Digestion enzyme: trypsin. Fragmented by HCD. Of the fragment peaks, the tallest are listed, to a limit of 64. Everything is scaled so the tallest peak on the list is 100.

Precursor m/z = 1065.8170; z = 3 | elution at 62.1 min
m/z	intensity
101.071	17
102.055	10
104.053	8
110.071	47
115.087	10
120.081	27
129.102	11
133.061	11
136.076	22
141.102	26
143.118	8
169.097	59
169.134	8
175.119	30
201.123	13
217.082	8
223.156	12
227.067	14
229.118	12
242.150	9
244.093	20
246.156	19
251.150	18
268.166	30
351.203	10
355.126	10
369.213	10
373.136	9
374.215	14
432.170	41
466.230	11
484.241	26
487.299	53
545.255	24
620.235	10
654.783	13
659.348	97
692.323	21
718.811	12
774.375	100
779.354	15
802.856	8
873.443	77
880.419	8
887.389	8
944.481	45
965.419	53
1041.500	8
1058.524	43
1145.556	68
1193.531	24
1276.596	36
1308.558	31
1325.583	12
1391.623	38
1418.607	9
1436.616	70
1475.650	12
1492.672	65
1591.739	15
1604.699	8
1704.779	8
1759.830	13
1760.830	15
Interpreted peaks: 101.071 = immonium Q, 102.055 = immonium E, 104.053 = immonium M, 110.071 = immonium H, 120.081 = immonium F, 136.076 = immonium Y, 141.102 = int(PA-CO), 169.097 = int(PA), 175.119 = y1, 201.123 = int(VT), 217.082 = int(TD), 223.156 = int(HL-CO), 229.118 = int(EV), 242.150 = int(LQ), 244.093 = int(DQ), 246.156 = y2, 251.150 = int(HL), 268.166 = int(PAV), 355.126 = int(EDQ-H2O), 369.213 = int(PAVT), 373.136 = int(EDQ), 374.215 = y3, 432.170 = b3, 484.241 = int(PAVTD), 487.299 = y4, 545.255 = b4, 654.783 = b11(2+), 659.348 = y6, 692.323 = b5, 718.811 = b12(2+), 774.375 = y7, 779.354 = b6, 802.856 = b14(2+), 873.443 = y8, 880.419 = y17(2+), 944.481 = y9, 965.419 = b8, 1041.500 = y10-NH3, 1058.524 = y10, 1145.556 = y11, 1193.531 = b10, 1276.596 = y12, 1308.558 = b11, 1391.623 = y13, 1418.607 = b12-H2O, 1436.616 = b12, 1475.650 = b27(2+), 1492.672 = y14, 1591.739 = y15, 1604.699 = b14, 1759.830 = y17, 1760.830 = y17 isotope
Rank 1: YMHLFSGEVEDQPAVTDMSNAVDGDLQAR
Reliability: 0.99
Not ruled out: none close
Theoretical neutral mass: 3194.4285 Da
Precursor error: +0.2 ppm
Explained intensity: 92%
Residues whose order the peaks leave open: Y1-H3, G7-E8, V9-E10, P13-A14, G24-D25